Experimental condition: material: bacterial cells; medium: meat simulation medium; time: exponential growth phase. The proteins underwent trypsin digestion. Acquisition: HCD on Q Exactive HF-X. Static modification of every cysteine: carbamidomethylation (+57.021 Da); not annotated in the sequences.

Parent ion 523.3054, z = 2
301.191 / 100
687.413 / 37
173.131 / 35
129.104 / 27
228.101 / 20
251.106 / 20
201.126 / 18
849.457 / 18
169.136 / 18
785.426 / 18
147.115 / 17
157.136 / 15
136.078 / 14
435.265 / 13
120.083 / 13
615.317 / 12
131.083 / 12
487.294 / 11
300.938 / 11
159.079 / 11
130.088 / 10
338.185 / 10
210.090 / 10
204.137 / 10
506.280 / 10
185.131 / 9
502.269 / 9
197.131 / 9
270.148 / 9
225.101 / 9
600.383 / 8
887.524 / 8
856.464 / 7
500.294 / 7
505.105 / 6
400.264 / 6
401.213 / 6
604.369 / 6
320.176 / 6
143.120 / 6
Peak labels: 129.104 y1-H2O; 130.088 y1-NH3; 131.083 a2; 147.115 y1; 159.079 b2; 169.136 internal VP-CO; 173.131 internal SI-CO; 197.131 internal VP; 201.126 internal SI; 204.137 y2; 228.101 b3-H2O; 301.191 y3; 400.264 y4; 435.265 y9-H2O^2; 487.294 y5; 600.383 y6; 687.413 y7; 887.524 y9
Peptide call: ASSISLSVPGK
Match confidence: high, 99%
Competing matches: -
Modified residues: none
Molecular formula: C45H80N12O16
Precursor error: +14.1 ppm
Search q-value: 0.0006
Protein: WxL domain-containing protein (RAK27_09205, A0AAW9JU94)
Position in protein: 212-222
Protein's organism: Carnobacterium maltaromaticum
Residues the ladder does not order: A1-S2, S3-I4